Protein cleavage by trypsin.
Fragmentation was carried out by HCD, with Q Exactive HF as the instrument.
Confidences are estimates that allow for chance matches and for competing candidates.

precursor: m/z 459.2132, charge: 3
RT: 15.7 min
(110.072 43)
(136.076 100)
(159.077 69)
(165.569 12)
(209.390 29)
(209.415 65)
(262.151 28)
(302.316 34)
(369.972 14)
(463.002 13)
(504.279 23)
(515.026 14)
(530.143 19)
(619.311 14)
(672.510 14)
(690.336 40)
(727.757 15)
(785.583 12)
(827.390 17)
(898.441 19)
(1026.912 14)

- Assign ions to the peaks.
  262.151  y2 +SR
504.279  y4 +IE
619.311  y5 +D
690.336  y6 +A
827.390  y7 +H
898.441  y8 +A
159.077  a2
110.072  imm(H)
136.076  imm(Y)

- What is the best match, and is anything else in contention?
  * DAYQAHADIESR - confident, 99%

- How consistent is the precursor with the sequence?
  m/z (calc) = 459.2127; error = +1.0 ppm.